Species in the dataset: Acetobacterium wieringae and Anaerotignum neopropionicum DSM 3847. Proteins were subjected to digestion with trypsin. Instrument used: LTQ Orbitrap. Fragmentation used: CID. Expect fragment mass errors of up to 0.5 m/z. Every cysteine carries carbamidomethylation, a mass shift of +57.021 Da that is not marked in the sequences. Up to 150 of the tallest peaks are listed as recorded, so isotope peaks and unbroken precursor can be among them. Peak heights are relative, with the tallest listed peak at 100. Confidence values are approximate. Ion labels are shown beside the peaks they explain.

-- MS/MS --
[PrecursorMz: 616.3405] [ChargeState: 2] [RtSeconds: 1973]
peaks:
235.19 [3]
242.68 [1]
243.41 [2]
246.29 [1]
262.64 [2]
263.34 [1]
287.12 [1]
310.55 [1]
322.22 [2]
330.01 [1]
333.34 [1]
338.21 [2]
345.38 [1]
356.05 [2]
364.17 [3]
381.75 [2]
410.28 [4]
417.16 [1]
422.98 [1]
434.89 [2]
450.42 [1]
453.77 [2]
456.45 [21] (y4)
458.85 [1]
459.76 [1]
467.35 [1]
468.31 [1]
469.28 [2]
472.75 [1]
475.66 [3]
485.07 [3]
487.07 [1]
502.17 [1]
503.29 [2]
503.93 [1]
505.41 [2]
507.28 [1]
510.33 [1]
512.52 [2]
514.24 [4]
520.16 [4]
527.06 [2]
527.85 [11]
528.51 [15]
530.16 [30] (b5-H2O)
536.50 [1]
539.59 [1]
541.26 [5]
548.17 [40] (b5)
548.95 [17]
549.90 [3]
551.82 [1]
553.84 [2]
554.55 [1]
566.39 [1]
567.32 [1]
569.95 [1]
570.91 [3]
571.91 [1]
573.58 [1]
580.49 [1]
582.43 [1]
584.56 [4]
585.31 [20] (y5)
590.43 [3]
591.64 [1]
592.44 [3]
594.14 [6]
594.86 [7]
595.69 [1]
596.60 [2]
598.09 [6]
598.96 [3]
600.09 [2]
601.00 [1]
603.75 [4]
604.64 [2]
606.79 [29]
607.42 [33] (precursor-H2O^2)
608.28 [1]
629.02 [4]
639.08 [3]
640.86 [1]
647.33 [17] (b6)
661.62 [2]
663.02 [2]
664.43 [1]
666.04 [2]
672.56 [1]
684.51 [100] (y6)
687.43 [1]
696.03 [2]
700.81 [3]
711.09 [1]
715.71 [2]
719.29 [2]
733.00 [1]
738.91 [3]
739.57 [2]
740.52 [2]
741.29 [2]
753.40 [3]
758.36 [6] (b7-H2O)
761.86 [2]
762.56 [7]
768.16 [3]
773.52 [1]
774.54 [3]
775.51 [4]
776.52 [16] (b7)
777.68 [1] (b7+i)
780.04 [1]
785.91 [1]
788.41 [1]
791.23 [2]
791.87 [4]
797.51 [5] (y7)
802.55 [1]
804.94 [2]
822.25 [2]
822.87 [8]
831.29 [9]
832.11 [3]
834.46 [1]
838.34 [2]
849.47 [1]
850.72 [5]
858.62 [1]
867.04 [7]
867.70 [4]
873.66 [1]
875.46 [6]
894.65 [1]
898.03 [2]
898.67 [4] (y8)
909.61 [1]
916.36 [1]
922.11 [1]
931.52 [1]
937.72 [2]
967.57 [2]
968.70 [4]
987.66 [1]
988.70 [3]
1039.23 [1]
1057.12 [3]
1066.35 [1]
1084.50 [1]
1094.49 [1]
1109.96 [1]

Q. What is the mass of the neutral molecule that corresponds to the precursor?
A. 1230.666 Da, the result of (m/z minus 1.00728) times 2.

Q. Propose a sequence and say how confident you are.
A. GFETIVEPALR
Certainty: near certain

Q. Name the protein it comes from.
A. FAD-dependent oxidoreductase (LNN31_07980, A0ABY6HLH2, Acetobacterium wieringae), residues 651 to 661 (other genes whose proteins hold it: 5).

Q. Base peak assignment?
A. The ion y6 gives the peak at m/z 684.51; it corresponds to the last 6 residues (VEPALR), charge 1+.

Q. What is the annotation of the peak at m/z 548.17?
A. m/z 548.17 is assigned as b5, that is, the first 5 residues (GFETI), charge 1+.

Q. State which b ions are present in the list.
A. b5, b6 and b7.